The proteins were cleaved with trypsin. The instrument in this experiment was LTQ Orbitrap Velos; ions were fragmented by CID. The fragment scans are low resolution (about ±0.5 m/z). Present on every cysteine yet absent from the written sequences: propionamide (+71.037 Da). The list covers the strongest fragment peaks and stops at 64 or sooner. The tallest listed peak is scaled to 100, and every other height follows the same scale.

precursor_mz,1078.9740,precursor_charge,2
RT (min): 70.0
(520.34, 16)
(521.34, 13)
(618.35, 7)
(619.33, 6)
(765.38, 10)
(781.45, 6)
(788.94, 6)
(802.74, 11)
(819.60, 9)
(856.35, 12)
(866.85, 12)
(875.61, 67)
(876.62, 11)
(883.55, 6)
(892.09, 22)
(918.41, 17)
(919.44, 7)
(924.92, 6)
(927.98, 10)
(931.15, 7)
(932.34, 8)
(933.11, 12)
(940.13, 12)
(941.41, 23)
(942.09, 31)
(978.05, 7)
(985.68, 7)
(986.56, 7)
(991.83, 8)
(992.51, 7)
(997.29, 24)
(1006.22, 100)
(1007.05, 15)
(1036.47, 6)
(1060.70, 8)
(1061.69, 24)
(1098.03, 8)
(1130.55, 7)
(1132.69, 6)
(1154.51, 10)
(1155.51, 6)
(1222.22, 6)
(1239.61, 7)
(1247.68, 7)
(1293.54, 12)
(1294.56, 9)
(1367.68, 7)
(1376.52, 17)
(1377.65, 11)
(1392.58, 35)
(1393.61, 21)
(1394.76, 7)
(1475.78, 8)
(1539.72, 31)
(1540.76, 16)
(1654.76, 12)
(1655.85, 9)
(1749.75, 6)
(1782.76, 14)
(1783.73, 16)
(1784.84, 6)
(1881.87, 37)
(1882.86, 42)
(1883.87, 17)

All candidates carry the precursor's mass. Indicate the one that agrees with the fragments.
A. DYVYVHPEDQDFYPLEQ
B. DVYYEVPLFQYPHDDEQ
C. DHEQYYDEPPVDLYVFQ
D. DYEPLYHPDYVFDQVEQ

DYEPLYHPDYVFDQVEQ, choice D.

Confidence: 0.99
Fragment assignments:
- b16^2, 1006.22
- y14^2, 875.61
- b15 M+1, 1882.86
- b15, 1881.87
- b11, 1392.58
- y12, 1539.72
- b15^2, 941.41
- b14^2, 892.09
- b11 M+1, 1393.61
- y11, 1376.52
- b7, 918.41
- y12 M+1, 1540.76
- b14 M+1, 1783.73
- b14, 1782.76
- b13, 1654.76
- b10, 1293.54
- y15^2, 940.13
- y11 M+1, 1377.65
- y6, 765.38
- b10 M+1, 1294.56
- b13 M+1, 1655.85
- y10, 1239.61
- b7 M+1, 919.44
- b9, 1130.55
- b6, 781.45
- y14, 1749.75